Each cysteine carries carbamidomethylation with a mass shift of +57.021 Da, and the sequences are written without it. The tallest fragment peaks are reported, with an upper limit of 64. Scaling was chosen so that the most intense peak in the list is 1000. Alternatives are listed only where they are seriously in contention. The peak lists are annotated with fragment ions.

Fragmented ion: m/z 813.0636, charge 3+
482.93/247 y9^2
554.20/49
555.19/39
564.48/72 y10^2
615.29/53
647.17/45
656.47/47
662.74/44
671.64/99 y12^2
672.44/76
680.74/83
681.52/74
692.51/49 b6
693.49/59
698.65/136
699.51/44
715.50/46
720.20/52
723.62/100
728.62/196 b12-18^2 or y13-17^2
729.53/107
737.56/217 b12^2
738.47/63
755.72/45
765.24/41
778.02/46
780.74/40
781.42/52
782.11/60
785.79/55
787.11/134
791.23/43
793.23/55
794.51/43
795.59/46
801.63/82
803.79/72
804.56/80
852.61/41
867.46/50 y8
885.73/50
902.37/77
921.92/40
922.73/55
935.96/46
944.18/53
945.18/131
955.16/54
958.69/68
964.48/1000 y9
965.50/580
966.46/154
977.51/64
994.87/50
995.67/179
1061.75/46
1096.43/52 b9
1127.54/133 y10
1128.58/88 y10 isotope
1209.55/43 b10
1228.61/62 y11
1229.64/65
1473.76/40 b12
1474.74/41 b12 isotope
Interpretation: YKDTLACLMITYPSTNGVFDK
How sure: 90%
Mods: only the fixed ones; Chemical formula: C109H169N25O34S2; Measured neutral mass: 2436.169 Da

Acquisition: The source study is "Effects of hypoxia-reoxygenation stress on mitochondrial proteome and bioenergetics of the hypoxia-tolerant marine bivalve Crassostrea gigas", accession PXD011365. Sample origin: Magallana gigas. The sample: material: gill mitochondria; extract: phosphoprotein-enriched mitochondrial proteins. Protease used: trypsin. Expect fragment mass errors of up to 0.5 m/z.